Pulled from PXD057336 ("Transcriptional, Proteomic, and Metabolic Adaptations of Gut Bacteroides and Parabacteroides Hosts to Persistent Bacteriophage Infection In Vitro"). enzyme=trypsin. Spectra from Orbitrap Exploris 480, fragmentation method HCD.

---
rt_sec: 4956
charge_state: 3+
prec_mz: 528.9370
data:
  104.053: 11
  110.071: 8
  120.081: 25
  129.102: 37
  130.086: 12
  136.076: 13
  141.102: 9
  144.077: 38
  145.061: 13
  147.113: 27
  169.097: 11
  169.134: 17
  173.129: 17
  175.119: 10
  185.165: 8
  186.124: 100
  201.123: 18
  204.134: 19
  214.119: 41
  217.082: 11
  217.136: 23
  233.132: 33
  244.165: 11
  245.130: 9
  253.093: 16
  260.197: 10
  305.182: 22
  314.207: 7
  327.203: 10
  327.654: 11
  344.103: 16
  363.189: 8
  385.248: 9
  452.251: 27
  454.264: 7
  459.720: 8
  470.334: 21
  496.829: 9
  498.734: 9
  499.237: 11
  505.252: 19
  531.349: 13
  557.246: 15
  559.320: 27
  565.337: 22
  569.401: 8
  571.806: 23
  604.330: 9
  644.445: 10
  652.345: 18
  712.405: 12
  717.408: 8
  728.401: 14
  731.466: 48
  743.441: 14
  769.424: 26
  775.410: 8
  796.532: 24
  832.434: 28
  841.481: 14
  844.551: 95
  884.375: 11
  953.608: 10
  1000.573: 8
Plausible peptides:
1) GTHFNPVDLVC[Carbamidomethyl]AVR [90%]
Modified residues: carbamidomethylation on C11; Calculated monoisotopic mass: 1583.7878 Da; Explained intensity: 12%; Bonds covered: 7 of 13; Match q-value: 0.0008; Measured neutral mass: 1583.789 Da
Peak annotations:
110.071  immonium H
120.081  immonium F
175.119  y1
327.654  b6^2+
505.252  y4
557.246  b5
571.806  y10^2+
717.408  y6
832.434  y7